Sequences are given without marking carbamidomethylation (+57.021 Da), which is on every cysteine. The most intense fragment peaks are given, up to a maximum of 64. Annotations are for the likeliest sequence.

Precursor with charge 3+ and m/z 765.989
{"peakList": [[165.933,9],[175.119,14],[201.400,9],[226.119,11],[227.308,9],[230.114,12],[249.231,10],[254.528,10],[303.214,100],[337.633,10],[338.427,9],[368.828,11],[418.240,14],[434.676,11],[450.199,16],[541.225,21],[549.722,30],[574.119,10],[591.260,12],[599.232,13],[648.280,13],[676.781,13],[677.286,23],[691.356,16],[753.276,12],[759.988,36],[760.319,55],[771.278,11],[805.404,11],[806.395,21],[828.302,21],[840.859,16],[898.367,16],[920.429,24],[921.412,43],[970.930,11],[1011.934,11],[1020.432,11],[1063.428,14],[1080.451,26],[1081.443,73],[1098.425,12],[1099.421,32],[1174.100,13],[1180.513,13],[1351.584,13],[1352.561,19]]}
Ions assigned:
175.119 → y1
230.114 → a2
303.214 → y2
418.240 → y3
541.225 → y8^2
549.722 → b11-H2O^2
599.232 → b5-NH3
648.280 → y10^2
676.781 → y11^2
691.356 → y5
759.988 → parent-H2O^3
760.319 → parent-NH3^3
771.278 → b7-NH3
828.302 → b8-NH3
840.859 → y15^2
898.367 → y16^2
921.412 → y7
1063.428 → y8-H2O
1081.443 → y8
1098.425 → b11-H2O
1099.421 → b11-NH3
1180.513 → y9
1352.561 → y11
Proposed sequence: QEDKDGDGVGDVCDN(+0.98)CIDKR 0.98
Matched intensity: 66%; From protein: YD repeat protein (Fjoh_0606, A5FMC0); Residues: 3160-3179; Precursor neutral mass: 2294.945 Da

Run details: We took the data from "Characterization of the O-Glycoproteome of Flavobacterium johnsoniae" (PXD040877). Species of origin: Flavobacterium johnsoniae UW101. The proteins had been digested by trypsin. MS/MS acquired on Orbitrap Fusion Lumos.